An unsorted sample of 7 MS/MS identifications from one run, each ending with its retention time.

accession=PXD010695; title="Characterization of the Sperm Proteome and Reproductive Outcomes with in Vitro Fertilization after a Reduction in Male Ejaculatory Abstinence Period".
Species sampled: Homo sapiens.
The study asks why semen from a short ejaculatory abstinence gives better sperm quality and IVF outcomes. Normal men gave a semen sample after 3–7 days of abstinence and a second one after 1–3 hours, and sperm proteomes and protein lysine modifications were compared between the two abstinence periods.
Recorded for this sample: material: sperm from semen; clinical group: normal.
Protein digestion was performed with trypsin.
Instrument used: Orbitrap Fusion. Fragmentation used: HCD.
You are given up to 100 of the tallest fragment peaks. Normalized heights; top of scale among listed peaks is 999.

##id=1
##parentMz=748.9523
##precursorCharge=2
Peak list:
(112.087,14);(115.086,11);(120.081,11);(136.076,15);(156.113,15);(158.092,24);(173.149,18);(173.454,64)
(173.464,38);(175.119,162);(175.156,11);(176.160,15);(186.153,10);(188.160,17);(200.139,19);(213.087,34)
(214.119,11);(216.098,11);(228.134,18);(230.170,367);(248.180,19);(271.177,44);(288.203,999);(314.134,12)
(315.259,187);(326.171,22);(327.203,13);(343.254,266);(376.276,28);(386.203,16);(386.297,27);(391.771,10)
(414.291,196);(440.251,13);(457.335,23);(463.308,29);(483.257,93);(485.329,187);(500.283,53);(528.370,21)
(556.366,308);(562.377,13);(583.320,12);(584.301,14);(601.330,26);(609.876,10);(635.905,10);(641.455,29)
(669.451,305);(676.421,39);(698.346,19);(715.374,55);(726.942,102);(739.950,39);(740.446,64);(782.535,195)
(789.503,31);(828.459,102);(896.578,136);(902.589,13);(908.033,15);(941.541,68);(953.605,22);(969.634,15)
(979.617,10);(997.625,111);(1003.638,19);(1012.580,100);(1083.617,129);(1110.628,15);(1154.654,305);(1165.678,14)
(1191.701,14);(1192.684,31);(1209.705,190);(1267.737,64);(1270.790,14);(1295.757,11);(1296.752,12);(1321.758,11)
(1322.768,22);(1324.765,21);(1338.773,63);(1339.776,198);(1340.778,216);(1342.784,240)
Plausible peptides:
* [TMT6plex]-IAAAILNTPDLR (high)
Ions assigned:
m/z 175.119: y1+
m/z 288.203: y2+
m/z 500.283: y4+
m/z 601.330: y5+
m/z 715.374: y6+
m/z 828.459: y7+
m/z 941.541: y8+
m/z 1012.580: y9+
m/z 1083.617: y10+
m/z 1154.654: y11+
m/z 343.254: b1+
m/z 414.291: b2+
m/z 485.329: b3+
m/z 556.366: b4+
m/z 669.451: b5+
m/z 782.535: b6+
m/z 896.578: b7+
m/z 997.625: b8+
m/z 1209.705: b10+
m/z 158.092: y1-NH3+
m/z 271.177: y2-NH3+
m/z 386.203: y3-NH3+
m/z 483.257: y4-NH3+
m/z 583.320: y5-H2O+
m/z 584.301: y5-NH3+
m/z 698.346: y6-NH3+
m/z 979.617: b8-H2O+
m/z 1191.701: b10-H2O+
m/z 1192.684: b10-NH3+
m/z 315.259: a1+
m/z 386.297: a2+
m/z 457.335: a3+
m/z 528.370: a4+
m/z 641.455: a5+
m/z 969.634: a8+
m/z 739.950: precursor-H2O++
m/z 740.446: precursor-NH3++
m/z 200.139: internal-LN-CO
m/z 213.087: internal-PD
m/z 214.119: internal-AAA
m/z 216.098: internal-NT
m/z 228.134: internal-LN
m/z 314.134: internal-TPD
m/z 326.171: internal-PDL
m/z 327.203: internal-AAAI
m/z 112.087: immonium R-NH3
m/z 230.170: intact tag
tR = 30.1 min

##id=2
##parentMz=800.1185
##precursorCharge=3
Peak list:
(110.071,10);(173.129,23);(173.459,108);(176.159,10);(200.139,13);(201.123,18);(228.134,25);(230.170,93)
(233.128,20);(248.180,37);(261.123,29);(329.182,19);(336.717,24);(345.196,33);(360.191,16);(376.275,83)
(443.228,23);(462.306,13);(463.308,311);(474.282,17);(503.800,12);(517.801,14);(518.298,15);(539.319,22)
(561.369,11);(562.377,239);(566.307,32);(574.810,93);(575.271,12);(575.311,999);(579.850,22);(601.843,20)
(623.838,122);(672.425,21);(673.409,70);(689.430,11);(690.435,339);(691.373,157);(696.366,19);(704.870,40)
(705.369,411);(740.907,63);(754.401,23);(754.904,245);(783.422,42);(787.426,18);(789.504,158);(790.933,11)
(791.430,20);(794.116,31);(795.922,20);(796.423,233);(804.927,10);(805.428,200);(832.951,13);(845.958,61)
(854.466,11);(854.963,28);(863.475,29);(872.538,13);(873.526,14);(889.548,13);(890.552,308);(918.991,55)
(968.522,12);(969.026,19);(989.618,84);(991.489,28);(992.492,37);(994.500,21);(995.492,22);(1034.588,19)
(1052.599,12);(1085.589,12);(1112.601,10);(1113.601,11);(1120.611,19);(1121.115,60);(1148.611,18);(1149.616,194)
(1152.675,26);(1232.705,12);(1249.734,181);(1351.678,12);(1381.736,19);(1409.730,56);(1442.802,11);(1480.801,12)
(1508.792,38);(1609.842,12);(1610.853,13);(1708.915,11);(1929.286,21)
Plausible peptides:
* [TMT6plex]-DK[TMT6plex]TGSSDPYVTVQVSK[TMT6plex] (high)
Ions assigned:
m/z 376.275: y1+
m/z 463.308: y2+
m/z 562.377: y3+
m/z 690.435: y4+
m/z 789.504: y5+
m/z 890.552: y6+
m/z 989.618: y7+
m/z 1152.675: y8+
m/z 1249.734: y9+
m/z 345.196: b1+
m/z 474.282: b5++
m/z 1034.588: b6+
m/z 517.801: b6++
m/z 1149.616: b7+
m/z 575.311: b7++
m/z 623.838: b8++
m/z 1409.730: b9+
m/z 705.369: b9++
m/z 1508.792: b10+
m/z 754.904: b10++
m/z 1609.842: b11+
m/z 805.428: b11++
m/z 1708.915: b12+
m/z 854.963: b12++
m/z 918.991: b13++
m/z 968.522: b14++
m/z 672.425: y4-H2O+
m/z 673.409: y4-NH3+
m/z 336.717: y4-H2O++
m/z 872.538: y6-H2O+
m/z 873.526: y6-NH3+
m/z 1232.705: y9-NH3+
m/z 566.307: b7-H2O++
m/z 696.366: b9-H2O++
m/z 796.423: b11-H2O++
m/z 845.958: b12-H2O++
m/z 1381.736: a9+
m/z 1480.801: a10+
m/z 794.116: precursor-H2O+++
m/z 173.129: internal-VT-CO
m/z 200.139: internal-VQ-CO
m/z 201.123: internal-VT
m/z 228.134: internal-VQ
m/z 233.128: internal-PY-CO
m/z 261.123: internal-PY
m/z 329.182: internal-TVQ
m/z 360.191: internal-PYV
m/z 230.170: intact tag
m/z 518.298: b6++ M+1
m/z 969.026: b14++ M+1
m/z 1610.853: b11+ M+1
tR = 20.5 min

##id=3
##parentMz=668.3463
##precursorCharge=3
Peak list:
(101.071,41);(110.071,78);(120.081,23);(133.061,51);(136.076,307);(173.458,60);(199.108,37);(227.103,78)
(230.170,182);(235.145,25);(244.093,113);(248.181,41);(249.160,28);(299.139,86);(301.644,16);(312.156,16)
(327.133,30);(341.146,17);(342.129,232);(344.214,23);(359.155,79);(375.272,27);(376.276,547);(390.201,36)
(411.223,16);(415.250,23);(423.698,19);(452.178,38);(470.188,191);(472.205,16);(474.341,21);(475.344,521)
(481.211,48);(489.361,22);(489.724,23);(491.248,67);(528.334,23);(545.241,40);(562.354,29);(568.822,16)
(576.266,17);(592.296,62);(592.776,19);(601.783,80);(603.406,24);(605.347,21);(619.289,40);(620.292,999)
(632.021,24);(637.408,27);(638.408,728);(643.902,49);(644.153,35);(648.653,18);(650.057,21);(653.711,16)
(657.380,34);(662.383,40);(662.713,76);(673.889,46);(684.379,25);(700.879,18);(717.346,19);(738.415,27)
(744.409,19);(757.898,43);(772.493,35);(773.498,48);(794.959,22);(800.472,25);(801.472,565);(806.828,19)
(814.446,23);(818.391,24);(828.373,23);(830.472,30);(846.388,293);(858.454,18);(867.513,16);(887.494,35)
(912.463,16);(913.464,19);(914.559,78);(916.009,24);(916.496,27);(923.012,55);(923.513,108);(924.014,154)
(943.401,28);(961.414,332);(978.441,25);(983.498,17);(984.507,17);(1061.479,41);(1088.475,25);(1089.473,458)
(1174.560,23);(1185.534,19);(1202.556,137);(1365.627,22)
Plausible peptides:
* [TMT6plex]-C[Carbamidomethyl]TEPEDQLYYVK[TMT6plex] (high)
Ions assigned:
m/z 376.276: y1+
m/z 475.344: y2+
m/z 638.408: y3+
m/z 801.472: y4+
m/z 914.559: y5+
m/z 390.201: b1+
m/z 491.248: b2+
m/z 620.292: b3+
m/z 717.346: b4+
m/z 846.388: b5+
m/z 961.414: b6+
m/z 1089.473: b7+
m/z 1202.556: b8+
m/z 1365.627: b9+
m/z 828.373: b5-H2O+
m/z 943.401: b6-H2O+
m/z 1185.534: b8-NH3+
m/z 592.296: a3+
m/z 818.391: a5+
m/z 1061.479: a7+
m/z 1174.560: a8+
m/z 199.108: internal-EP-CO
m/z 227.103: internal-EP
m/z 244.093: internal-DQ
m/z 299.139: internal-YY-CO
m/z 327.133: internal-YY
m/z 342.129: internal-PED
m/z 470.188: internal-PEDQ
m/z 101.071: immonium Q
m/z 136.076: immonium Y
m/z 230.170: intact tag
tR = 24.5 min

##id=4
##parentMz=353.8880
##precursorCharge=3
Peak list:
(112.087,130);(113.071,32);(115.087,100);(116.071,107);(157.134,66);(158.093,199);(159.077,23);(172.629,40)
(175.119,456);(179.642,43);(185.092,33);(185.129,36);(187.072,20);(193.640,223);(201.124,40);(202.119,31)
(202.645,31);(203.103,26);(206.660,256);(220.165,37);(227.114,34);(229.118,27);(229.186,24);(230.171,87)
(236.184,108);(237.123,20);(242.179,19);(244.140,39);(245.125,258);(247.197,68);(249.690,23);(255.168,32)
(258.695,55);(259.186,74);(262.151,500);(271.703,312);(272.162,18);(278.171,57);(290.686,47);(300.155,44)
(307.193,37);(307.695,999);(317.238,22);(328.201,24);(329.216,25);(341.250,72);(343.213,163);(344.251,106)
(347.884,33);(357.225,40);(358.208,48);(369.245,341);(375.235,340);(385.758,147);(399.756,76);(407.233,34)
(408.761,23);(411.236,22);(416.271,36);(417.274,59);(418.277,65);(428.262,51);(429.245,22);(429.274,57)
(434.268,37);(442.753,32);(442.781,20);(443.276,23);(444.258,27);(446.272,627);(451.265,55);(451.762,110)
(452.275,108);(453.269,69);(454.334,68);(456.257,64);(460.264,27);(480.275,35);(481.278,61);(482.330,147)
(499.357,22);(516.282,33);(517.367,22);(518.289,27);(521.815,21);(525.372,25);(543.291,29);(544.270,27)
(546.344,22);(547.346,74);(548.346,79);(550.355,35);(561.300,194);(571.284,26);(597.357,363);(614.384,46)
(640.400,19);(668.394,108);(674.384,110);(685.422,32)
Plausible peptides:
* [TMT6plex]-RLDALSR (high)
Ions assigned:
m/z 175.119: y1+
m/z 262.151: y2+
m/z 375.235: y3+
m/z 446.272: y4+
m/z 561.300: y5+
m/z 674.384: y6+
m/z 193.640: b1++
m/z 499.357: b2+
m/z 614.384: b3+
m/z 307.695: b3++
m/z 685.422: b4+
m/z 343.213: b4++
m/z 399.756: b5++
m/z 443.276: b6++
m/z 158.093: y1-NH3+
m/z 244.140: y2-H2O+
m/z 245.125: y2-NH3+
m/z 357.225: y3-H2O+
m/z 358.208: y3-NH3+
m/z 428.262: y4-H2O+
m/z 429.245: y4-NH3+
m/z 543.291: y5-H2O+
m/z 544.270: y5-NH3+
m/z 482.330: b2-NH3+
m/z 597.357: b3-NH3+
m/z 668.394: b4-NH3+
m/z 434.268: b6-H2O++
m/z 347.884: precursor-H2O+++
m/z 157.134: internal-AL-CO
m/z 159.077: internal-DA-CO
m/z 185.129: internal-AL
m/z 187.072: internal-DA
m/z 201.124: internal-LS
m/z 229.118: internal-LD
m/z 272.162: internal-ALS
m/z 300.155: internal-LDA
m/z 112.087: immonium R-NH3
m/z 230.171: intact tag
tR = 14.7 min

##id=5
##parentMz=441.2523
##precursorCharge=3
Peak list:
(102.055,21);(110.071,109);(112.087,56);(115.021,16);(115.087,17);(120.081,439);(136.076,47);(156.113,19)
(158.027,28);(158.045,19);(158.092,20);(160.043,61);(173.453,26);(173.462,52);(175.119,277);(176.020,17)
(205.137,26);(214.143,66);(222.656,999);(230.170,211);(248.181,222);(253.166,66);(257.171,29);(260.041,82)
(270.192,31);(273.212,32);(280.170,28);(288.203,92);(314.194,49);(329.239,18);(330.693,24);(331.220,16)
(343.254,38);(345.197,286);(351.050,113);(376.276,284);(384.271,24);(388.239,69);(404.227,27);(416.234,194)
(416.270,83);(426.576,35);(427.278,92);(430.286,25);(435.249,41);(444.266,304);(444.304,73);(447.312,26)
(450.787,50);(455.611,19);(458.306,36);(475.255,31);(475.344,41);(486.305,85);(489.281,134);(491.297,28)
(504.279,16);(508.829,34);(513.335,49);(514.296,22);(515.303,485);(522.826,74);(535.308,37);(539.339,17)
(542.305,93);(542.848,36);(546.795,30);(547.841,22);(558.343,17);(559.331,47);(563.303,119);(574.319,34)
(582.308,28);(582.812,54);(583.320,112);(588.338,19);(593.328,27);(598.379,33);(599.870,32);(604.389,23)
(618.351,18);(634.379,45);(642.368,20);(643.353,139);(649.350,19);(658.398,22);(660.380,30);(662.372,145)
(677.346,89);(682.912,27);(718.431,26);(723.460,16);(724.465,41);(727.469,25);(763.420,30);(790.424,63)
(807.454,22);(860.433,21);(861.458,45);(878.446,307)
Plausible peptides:
* [TMT6plex]-DVAFTDLRR (high)
Ions assigned:
m/z 175.119: y1+
m/z 331.220: y2+
m/z 444.304: y3+
m/z 222.656: y3++
m/z 559.331: y4+
m/z 280.170: y4++
m/z 660.380: y5+
m/z 330.693: y5++
m/z 807.454: y6+
m/z 404.227: y6++
m/z 489.281: y8++
m/z 345.197: b1+
m/z 444.266: b2+
m/z 515.303: b3+
m/z 662.372: b4+
m/z 763.420: b5+
m/z 878.446: b6+
m/z 574.319: b8++
m/z 158.092: y1-NH3+
m/z 314.194: y2-NH3+
m/z 427.278: y3-NH3+
m/z 214.143: y3-NH3++
m/z 542.305: y4-NH3+
m/z 642.368: y5-H2O+
m/z 643.353: y5-NH3+
m/z 790.424: y6-NH3+
m/z 861.458: y7-NH3+
m/z 860.433: b6-H2O+
m/z 416.270: a2+
m/z 634.379: a4+
m/z 435.249: precursor-H2O+++
m/z 270.192: internal-LR
m/z 112.087: immonium R-NH3
m/z 120.081: immonium F
m/z 230.170: intact tag
tR = 20.0 min

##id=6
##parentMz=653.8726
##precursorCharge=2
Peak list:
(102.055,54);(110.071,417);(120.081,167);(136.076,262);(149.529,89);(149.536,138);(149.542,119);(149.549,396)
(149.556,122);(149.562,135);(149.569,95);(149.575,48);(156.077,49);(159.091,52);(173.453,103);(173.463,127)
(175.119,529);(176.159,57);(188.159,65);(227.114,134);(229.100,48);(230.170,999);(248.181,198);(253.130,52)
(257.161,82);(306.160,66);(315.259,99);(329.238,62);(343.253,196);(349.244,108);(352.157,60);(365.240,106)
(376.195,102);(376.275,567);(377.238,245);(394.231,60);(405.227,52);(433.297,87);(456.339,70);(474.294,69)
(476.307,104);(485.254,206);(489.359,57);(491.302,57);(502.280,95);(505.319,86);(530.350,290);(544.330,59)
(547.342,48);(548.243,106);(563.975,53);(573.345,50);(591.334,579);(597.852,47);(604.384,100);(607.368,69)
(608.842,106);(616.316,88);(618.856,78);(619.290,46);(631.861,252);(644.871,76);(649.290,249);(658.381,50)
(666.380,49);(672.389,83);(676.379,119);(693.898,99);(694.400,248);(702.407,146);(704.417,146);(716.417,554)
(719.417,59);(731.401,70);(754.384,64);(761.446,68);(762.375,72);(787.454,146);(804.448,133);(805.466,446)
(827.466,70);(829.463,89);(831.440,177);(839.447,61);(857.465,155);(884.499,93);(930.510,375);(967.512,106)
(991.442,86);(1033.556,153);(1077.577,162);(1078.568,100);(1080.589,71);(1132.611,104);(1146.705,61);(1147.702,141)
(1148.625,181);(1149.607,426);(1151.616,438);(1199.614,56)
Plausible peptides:
* [TMT6plex]-FVDLTPMVR (high)
Ions assigned:
m/z 175.119: y1+
m/z 405.227: y3+
m/z 502.280: y4+
m/z 716.417: y6+
m/z 831.440: y7+
m/z 930.510: y8+
m/z 377.238: b1+
m/z 476.307: b2+
m/z 591.334: b3+
m/z 704.417: b4+
m/z 805.466: b5+
m/z 1033.556: b7+
m/z 257.161: y2-NH3+
m/z 485.254: y4-NH3+
m/z 787.454: b5-H2O+
m/z 884.499: b6-H2O+
m/z 349.244: a1+
m/z 644.871: precursor-H2O++
m/z 120.081: immonium F
m/z 230.170: intact tag
tR = 30.1 min

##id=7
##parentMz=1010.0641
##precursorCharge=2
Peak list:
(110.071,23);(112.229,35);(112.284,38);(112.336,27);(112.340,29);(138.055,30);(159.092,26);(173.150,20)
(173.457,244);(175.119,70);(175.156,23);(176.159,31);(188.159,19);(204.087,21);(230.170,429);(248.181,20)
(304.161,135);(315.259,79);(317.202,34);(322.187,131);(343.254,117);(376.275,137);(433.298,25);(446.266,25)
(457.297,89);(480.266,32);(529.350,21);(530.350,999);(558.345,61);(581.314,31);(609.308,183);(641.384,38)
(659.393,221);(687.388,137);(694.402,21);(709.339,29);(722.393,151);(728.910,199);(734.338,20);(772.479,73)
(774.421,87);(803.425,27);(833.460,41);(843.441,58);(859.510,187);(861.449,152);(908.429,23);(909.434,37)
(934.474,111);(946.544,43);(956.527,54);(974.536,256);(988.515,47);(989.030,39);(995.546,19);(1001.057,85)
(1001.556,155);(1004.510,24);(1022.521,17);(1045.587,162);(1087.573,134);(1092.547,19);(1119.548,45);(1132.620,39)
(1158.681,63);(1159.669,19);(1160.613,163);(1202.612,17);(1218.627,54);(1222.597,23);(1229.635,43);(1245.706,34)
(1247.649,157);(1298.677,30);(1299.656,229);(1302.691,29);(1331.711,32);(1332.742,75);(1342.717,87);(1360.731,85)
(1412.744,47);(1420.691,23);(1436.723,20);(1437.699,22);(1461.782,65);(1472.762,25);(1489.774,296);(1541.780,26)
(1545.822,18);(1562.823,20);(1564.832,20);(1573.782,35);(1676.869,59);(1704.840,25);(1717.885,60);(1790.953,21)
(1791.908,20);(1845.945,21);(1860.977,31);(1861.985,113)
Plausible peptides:
* [TMT6plex]-INTESSLWSLEPGK[TMT6plex] (high)
Ions assigned:
m/z 376.275: y1+
m/z 433.298: y2+
m/z 530.350: y3+
m/z 659.393: y4+
m/z 772.479: y5+
m/z 859.510: y6+
m/z 1045.587: y7+
m/z 1158.681: y8+
m/z 1245.706: y9+
m/z 1332.742: y10+
m/z 1461.782: y11+
m/z 1562.823: y12+
m/z 1676.869: y13+
m/z 343.254: b1+
m/z 457.297: b2+
m/z 558.345: b3+
m/z 687.388: b4+
m/z 774.421: b5+
m/z 861.449: b6+
m/z 974.536: b7+
m/z 1160.613: b8+
m/z 1247.649: b9+
m/z 1360.731: b10+
m/z 1489.774: b11+
m/z 641.384: y4-H2O+
m/z 722.393: y11-H2O++
m/z 843.441: b6-H2O+
m/z 956.527: b7-H2O+
m/z 1229.635: b9-H2O+
m/z 1342.717: b10-H2O+
m/z 315.259: a1+
m/z 833.460: a6+
m/z 946.544: a7+
m/z 1132.620: a8+
m/z 1001.057: precursor-H2O++
m/z 1001.556: precursor-NH3++
m/z 159.092: immonium W
m/z 230.170: intact tag
tR = 30.6 min